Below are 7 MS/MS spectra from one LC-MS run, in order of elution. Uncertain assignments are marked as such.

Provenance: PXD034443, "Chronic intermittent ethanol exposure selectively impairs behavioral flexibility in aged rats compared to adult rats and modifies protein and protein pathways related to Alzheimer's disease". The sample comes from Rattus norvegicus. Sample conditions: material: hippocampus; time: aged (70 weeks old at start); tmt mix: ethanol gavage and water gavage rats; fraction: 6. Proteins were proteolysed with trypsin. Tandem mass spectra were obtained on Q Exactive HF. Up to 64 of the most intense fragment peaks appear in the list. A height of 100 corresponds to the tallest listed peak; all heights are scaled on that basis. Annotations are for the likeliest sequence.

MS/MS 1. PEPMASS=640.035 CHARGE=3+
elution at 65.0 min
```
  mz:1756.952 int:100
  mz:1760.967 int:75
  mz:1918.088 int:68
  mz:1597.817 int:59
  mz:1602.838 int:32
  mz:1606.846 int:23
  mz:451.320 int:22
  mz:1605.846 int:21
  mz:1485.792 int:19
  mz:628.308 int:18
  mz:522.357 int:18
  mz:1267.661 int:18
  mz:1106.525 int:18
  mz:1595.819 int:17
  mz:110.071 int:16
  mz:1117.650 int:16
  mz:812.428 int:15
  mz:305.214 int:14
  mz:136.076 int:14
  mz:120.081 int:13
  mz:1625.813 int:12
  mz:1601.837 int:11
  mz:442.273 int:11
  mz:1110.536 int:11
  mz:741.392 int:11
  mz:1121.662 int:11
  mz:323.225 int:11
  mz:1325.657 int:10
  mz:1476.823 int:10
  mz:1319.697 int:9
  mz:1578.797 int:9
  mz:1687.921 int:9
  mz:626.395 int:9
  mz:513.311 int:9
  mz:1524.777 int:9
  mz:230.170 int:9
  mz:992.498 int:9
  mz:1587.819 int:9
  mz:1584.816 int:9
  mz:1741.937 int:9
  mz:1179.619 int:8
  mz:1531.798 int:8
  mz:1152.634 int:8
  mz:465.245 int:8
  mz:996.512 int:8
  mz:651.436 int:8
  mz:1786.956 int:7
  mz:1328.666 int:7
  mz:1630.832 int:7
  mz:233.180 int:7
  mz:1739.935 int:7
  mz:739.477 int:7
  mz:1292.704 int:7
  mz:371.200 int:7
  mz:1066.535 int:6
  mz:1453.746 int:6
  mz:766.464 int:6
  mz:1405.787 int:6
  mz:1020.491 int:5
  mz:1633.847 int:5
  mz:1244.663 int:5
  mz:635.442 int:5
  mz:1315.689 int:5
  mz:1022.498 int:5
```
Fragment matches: none
Leading candidate: no peptide assigned

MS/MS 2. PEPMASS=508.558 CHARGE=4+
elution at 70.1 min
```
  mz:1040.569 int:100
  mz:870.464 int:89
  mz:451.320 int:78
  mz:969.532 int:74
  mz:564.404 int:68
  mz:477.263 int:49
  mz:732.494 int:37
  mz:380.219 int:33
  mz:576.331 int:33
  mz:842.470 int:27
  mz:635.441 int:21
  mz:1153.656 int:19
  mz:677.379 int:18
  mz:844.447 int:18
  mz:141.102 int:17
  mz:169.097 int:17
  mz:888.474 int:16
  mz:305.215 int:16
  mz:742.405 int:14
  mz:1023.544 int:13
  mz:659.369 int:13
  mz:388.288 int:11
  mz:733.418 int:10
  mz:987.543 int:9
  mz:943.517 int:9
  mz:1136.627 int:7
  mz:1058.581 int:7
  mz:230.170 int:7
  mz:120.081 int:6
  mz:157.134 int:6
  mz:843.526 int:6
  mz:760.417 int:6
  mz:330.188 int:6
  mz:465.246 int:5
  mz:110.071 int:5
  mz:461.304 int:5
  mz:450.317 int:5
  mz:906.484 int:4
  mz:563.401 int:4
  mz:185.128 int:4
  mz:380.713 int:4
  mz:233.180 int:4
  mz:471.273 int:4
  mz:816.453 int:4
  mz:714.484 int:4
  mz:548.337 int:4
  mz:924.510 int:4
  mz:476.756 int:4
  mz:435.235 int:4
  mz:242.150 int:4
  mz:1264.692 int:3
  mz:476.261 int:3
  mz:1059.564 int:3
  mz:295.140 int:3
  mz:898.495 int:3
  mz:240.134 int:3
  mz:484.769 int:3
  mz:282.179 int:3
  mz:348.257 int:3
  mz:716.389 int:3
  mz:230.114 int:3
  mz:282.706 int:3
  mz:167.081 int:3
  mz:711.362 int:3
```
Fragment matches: none
Leading candidate: none found

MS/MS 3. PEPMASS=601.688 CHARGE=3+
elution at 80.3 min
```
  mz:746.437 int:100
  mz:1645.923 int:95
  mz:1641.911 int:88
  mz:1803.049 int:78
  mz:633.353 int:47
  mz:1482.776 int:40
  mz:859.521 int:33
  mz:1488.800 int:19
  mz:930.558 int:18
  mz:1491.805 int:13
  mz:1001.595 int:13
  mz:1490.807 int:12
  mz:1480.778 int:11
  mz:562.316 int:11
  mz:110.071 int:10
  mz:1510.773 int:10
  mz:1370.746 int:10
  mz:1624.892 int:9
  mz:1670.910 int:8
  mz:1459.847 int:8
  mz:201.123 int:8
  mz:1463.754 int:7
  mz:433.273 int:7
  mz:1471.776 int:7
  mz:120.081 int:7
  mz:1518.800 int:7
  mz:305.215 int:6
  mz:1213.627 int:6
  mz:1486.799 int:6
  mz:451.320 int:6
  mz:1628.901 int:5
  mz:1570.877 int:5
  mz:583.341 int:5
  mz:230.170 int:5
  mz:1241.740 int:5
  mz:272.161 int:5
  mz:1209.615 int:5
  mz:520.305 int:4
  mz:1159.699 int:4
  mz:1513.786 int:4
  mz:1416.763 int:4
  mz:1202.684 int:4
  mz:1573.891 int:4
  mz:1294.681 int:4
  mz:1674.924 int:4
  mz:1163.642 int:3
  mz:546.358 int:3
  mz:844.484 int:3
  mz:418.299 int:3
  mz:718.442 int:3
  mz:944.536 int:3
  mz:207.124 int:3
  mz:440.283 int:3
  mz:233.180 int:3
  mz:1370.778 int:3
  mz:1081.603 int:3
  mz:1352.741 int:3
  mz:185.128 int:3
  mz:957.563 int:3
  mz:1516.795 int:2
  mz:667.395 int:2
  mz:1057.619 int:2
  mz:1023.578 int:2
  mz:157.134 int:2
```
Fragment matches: [(451.320, "y1 +K[TMTpro]"), (944.536, "y6"), (1057.619, "y7 +L"), (1241.740, "y9 +AL"), (1370.778, "y10 +E"), (433.273, "b1 +[TMTpro]-Q"), (562.316, "b2 +E"), (633.353, "b3 +A"), (746.437, "b4 +L"), (859.521, "b5 +L"), (930.558, "b6 +A"), (1001.595, "b7 +A"), (1352.741, "b10 +ISE[Cation:Na]"), (520.305, "y7-H2O²⁺"), (718.442, "a4"), (1803.049, "parent"), (272.161, "internal AIS"), (305.215, "whole tag")]
Leading candidate: [TMTpro]-QEALLAAISEK[TMTpro] with a sodium ion in place of a proton (+21.982 Da); the site is not settled 0.90

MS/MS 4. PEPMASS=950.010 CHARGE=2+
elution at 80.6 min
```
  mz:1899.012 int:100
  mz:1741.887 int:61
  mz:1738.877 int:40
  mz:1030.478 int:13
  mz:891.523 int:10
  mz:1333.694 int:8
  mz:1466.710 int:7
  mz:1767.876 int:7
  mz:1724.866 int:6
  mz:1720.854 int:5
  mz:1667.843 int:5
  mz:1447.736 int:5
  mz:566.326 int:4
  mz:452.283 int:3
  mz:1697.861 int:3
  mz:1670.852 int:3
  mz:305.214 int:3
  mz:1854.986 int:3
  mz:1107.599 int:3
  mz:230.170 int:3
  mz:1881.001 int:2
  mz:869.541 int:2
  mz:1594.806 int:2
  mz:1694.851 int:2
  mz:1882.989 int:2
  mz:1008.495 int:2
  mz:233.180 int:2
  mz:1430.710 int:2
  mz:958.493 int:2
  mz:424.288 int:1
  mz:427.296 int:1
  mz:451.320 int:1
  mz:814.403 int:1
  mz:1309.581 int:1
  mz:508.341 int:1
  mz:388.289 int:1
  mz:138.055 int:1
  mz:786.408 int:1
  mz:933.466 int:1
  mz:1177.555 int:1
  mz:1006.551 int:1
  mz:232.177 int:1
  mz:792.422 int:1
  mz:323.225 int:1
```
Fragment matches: [(451.320, "y1 +K[TMTpro]"), (508.341, "y2 +G"), (869.541, "y5 +FLT"), (1006.551, "y6 +D[Cation:Na]"), (1107.599, "y7 +T"), (1333.694, "y9 +PE"), (1447.736, "y10 +N"), (452.283, "b1 +[TMTpro]-F"), (566.326, "b2 +N"), (792.422, "b4 +PE"), (1030.478, "b6 +TD[Cation:Na]"), (1177.555, "b7 +F"), (424.288, "a1"), (1899.012, "parent"), (305.214, "whole tag")]
Leading candidate: [TMTpro]-FNPETDFLTGK[TMTpro] + a sodium ion in place of a proton (+21.982 Da) (site open) 0.40

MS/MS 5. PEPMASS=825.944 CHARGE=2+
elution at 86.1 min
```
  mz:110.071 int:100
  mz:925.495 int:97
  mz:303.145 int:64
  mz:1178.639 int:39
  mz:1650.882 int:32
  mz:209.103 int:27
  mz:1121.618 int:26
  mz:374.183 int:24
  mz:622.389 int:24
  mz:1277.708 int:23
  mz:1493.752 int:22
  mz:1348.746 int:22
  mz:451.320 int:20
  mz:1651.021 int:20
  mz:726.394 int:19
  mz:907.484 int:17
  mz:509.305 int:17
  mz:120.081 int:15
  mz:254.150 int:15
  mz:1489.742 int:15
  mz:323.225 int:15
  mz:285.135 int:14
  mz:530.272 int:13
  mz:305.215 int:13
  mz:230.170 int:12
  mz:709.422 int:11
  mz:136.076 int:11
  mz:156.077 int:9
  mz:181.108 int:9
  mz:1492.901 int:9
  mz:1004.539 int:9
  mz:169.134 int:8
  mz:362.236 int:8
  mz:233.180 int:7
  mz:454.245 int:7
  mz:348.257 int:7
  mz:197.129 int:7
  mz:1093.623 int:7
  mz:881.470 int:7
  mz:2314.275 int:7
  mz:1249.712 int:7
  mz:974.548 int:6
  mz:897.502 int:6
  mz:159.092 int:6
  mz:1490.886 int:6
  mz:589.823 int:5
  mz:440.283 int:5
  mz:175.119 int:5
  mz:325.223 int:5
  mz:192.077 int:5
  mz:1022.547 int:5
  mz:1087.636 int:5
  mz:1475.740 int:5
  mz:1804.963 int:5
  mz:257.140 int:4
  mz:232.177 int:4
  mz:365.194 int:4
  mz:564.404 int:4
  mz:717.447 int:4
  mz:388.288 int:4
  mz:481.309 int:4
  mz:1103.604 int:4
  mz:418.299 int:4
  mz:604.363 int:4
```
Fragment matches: [(303.145, "y2 +HF"), (374.183, "y3 +A"), (530.272, "y5 +GV"), (726.394, "y7 +PV"), (362.236, "b1 +[TMTpro]-G"), (509.305, "b2 +F"), (622.389, "b3 +L"), (709.422, "b4 +S"), (925.495, "b6 +DT"), (1022.547, "b7 +P"), (1121.618, "b8 +V"), (1178.639, "b9 +G"), (1277.708, "b10 +V"), (1348.746, "b11 +A"), (285.135, "y2-H2O"), (907.484, "b6-H2O"), (1004.539, "b7-H2O"), (1103.604, "b8-H2O"), (481.309, "a2"), (897.502, "a6"), (1093.623, "a8"), (1249.712, "a10"), (1650.882, "parent"), (169.134, "internal PV-CO"), (181.108, "internal AH-CO"), (197.129, "internal PV"), (209.103, "internal AH"), (254.150, "internal PVG"), (365.194, "internal GVAH"), (110.071, "imm(H)"), (120.081, "imm(F)"), (305.215, "whole tag")]
Leading candidate: [TMTpro]-GFLSDTPVGVAHF 0.99
PTMs: a TMTpro tag on the N-terminus | Theoretical neutral mass: 1649.8738 Da | Intensity explained: 73%

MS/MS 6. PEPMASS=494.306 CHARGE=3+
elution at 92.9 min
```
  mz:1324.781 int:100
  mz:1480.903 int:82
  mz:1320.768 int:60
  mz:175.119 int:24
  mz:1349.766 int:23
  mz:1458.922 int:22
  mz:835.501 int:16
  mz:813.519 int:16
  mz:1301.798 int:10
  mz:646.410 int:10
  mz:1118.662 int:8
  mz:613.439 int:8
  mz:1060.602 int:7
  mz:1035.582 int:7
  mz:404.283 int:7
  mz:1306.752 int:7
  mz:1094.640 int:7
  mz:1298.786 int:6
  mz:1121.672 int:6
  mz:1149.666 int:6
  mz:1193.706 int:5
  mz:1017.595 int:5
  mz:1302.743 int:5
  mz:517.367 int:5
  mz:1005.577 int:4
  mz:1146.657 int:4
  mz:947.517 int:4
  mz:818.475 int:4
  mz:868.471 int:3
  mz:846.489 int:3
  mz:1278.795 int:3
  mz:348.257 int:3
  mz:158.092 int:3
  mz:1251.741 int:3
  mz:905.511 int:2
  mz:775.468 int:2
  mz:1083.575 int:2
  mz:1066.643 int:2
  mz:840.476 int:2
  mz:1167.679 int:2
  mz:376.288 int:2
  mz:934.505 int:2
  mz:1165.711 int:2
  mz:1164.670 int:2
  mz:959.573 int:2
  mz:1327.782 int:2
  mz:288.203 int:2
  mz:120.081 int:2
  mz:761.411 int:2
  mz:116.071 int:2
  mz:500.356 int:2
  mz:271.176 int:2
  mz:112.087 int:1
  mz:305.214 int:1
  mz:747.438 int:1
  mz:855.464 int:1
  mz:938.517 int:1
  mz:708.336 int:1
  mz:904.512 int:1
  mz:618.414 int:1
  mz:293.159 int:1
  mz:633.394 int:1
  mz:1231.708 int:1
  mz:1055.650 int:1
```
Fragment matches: [(175.119, "y1 +R"), (288.203, "y2 +L"), (500.356, "y4 +LV"), (613.439, "y5 +L"), (835.501, "y7 +AE[Cation:Na]"), (404.283, "b1 +[TMTpro]-V"), (517.367, "b2 +L"), (646.410, "b3 +E"), (868.471, "b5 +AE[Cation:Na]"), (1094.640, "b7 +LL"), (1193.706, "b8 +V"), (158.092, "y1-NH3"), (271.176, "y2-NH3"), (747.438, "y6-NH3"), (818.475, "y7-NH3"), (947.517, "y8-NH3"), (1060.602, "y9-NH3"), (376.288, "a1"), (618.414, "a3"), (840.476, "a5"), (1066.643, "a7"), (1165.711, "a8"), (1480.903, "parent"), (112.087, "imm(R-NH3)"), (305.214, "whole tag")]
Leading candidate: [TMTpro]-VLEAELLVLR, carrying a sodium ion in place of a proton (+21.982 Da) at an undetermined site 0.90

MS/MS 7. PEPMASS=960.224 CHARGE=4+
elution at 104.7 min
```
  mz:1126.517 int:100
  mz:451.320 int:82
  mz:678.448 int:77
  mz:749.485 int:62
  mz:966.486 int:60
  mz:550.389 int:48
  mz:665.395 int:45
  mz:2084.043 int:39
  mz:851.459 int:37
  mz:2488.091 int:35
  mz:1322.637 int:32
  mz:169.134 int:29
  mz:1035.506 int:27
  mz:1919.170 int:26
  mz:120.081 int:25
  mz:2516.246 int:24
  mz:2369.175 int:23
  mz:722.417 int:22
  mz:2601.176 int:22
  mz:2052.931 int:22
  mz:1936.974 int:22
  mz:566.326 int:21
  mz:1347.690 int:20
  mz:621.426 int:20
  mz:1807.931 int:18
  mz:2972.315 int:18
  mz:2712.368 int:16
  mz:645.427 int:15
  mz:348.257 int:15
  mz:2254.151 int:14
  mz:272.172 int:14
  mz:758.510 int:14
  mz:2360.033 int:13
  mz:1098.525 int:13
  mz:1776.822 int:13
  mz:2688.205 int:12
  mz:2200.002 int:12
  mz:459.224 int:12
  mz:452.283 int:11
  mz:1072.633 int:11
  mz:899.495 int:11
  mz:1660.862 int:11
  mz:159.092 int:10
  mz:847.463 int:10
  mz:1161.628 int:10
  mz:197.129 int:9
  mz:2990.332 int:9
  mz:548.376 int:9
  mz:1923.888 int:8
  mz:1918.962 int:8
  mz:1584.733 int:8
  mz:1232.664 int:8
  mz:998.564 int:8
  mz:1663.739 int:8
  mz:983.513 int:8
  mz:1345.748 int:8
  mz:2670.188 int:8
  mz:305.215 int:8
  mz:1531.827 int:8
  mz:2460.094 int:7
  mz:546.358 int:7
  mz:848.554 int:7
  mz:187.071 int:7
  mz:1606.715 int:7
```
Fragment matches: [(451.320, "y1 +K[TMTpro]"), (550.389, "y2 +V"), (621.426, "y3 +A"), (678.448, "y4 +G"), (749.485, "y5 +A"), (848.554, "y6 +V"), (1936.974, "y16"), (2084.043, "y17 +F"), (2254.151, "y19 +GL"), (2369.175, "y20 +D"), (2516.246, "y21 +F"), (2712.368, "y23 +PV"), (452.283, "b1 +[TMTpro]-F"), (566.326, "b2 +N"), (665.395, "b3 +V"), (722.417, "b4 +G"), (851.459, "b5 +E"), (966.486, "b6 +D"), (1126.517, "b7 +C[Carbamidomethyl]"), (1322.637, "b9 +PV"), (1584.733, "b11 +FD"), (2052.931, "b15"), (2200.002, "b16 +F"), (2360.033, "b17 +C[Carbamidomethyl]"), (2488.091, "b18 +Q"), (2601.176, "b19 +L"), (2688.205, "b20 +S"), (2990.332, "b24"), (1918.962, "y16-H2O"), (1347.690, "y23-H2O²⁺"), (2670.188, "b20-H2O"), (2972.315, "b24-H2O"), (1098.525, "a7"), (2460.094, "a18"), (169.134, "internal PV-CO"), (187.071, "internal GE"), (197.129, "internal PV"), (459.224, "internal PVFD"), (120.081, "imm(F)"), (305.215, "whole tag")]
Leading candidate: [TMTpro]-FNVGEDC[Carbamidomethyl]PVFDGLFEFC[Carbamidomethyl]QLSTGGSVAGAVK[TMTpro] plus a sodium ion in place of a proton (+21.982 Da), site not determined 0.90